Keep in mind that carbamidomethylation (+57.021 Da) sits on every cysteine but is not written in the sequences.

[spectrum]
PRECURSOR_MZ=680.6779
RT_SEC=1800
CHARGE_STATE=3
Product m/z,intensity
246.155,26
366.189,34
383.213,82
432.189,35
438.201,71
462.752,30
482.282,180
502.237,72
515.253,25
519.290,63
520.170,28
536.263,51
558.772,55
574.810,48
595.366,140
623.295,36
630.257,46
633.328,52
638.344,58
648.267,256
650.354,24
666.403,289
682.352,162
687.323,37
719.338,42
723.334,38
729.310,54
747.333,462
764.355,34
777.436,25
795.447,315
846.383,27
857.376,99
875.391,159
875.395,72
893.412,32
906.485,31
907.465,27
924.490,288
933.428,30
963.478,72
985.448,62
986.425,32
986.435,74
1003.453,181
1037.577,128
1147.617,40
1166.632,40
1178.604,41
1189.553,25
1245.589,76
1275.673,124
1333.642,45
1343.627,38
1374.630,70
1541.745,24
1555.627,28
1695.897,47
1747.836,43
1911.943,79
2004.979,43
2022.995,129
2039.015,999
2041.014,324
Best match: KCE(me)SEVQQLEEALVHAR
Probability: 50%
Runners-up: K(me)CESEVQQLEEALVHAR, 30%; KCESE(me)VQQLEEALVHAR, 5%
These differ only in where the modification sits.
Precursor neutral mass: 2039.012 Da
What each peak is (top candidate):
* 747.333 = b6
* 795.447 = y7
* 666.403 = y6
* 924.490 = y8
* 648.267 = b5
* 1003.453 = b8
* 482.282 = y4
* 875.391 = b7
* 595.366 = y5
* 1037.577 = y9
* 1275.673 = y11-H2O
* 857.376 = b7-H2O
* 383.213 = y3
* 1911.943 = y16
* 1245.589 = b10
* 502.237 = b8(2+)
* 438.201 = b7(2+)
* 1374.630 = b11
* 519.290 = y9(2+)
* 985.448 = b8-H2O
* 638.344 = y11-H2O(2+)
* 558.772 = b9(2+)
* 574.810 = y10-NH3(2+)
* 630.257 = b5-H2O
* 719.338 = a6
* 1147.617 = y10-H2O
* 723.334 = b12(2+)
* 623.295 = b10(2+)
* 432.189 = b3
* 366.189 = y3-NH3
* 986.425 = b8-NH3
* 906.485 = y8-H2O
* 462.752 = y8(2+)
* 520.170 = int. CE(me)SE
* 907.465 = y8-NH3
* 246.155 = y2
* 777.436 = y7-H2O

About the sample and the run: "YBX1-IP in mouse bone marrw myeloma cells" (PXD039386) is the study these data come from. Sample source (organism): Mus musculus. Sample details: material: bone marrow myeloma cells; treatment: immunoprecipitation with anti-YBX1 antibody; extract: YBX1 immunoprecipitate, in-gel trypsin digest. The proteins underwent trypsin digestion. Instrument and fragmentation method: Q Exactive HF, CID.